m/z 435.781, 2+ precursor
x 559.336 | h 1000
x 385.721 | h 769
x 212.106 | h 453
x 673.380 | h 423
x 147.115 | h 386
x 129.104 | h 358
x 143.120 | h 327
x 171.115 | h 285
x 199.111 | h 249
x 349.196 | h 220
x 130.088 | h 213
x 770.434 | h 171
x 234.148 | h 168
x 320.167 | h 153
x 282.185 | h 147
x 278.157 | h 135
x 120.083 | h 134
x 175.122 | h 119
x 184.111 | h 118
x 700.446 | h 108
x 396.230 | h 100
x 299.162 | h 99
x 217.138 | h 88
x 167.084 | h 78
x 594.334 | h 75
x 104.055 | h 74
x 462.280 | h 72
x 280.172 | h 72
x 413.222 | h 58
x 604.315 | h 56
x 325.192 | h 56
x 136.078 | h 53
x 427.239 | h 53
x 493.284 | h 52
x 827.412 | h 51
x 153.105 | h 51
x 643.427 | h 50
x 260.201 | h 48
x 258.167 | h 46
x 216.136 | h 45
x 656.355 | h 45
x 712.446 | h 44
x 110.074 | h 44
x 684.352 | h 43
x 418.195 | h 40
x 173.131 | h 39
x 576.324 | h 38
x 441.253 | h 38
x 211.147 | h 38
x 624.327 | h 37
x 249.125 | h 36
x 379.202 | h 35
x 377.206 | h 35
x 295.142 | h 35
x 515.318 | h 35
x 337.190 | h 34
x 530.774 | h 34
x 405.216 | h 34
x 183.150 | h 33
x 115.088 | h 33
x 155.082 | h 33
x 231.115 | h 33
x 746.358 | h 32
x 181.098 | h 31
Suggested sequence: (cam)-LGGGVAVIK
Certainty: low, 55%
Assigned peaks: 147.12: y1 +K; 260.20: y2 +I; 643.43: y7; 700.45: y8 +G; 171.12: b1 +(cam)-L; 441.25: b5; 129.10: y1-H2O; 130.09: y1-NH3; 143.12: a1

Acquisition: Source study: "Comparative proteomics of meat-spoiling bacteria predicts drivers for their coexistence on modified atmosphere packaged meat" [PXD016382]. The protease used was trypsin. Peptides were fragmented with HCD and the spectra were recorded on Q Exactive HF-X.